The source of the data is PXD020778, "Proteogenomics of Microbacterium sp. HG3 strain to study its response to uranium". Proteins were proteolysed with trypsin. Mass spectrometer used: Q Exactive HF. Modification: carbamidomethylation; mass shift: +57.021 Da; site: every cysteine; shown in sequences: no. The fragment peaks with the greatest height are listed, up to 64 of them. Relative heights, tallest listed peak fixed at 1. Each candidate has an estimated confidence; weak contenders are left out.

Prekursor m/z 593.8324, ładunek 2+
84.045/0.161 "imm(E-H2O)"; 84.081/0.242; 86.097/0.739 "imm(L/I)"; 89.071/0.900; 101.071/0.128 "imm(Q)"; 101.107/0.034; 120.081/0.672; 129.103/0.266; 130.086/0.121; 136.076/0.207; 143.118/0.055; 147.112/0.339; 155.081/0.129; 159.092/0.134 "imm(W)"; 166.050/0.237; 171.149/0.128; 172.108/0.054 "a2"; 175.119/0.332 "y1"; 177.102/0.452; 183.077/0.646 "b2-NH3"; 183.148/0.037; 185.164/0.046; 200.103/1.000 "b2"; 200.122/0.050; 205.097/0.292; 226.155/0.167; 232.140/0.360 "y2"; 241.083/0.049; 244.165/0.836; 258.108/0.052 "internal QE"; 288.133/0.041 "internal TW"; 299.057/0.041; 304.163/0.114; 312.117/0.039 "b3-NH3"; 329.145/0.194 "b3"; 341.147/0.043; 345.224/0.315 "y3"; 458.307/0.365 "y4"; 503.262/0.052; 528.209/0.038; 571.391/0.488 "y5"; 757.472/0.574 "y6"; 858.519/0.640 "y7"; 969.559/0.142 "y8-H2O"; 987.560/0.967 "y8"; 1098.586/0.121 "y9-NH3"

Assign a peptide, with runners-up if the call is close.
AQETWLLLGR (confidence 0.99)

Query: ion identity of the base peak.
You are looking at b2 at m/z 200.103, which corresponds to the first 2 residues (AQ), charge 1+.

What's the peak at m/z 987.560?
The ion y8 gives the peak at m/z 987.560; it corresponds to the last 8 residues (ETWLLLGR), charge 1+.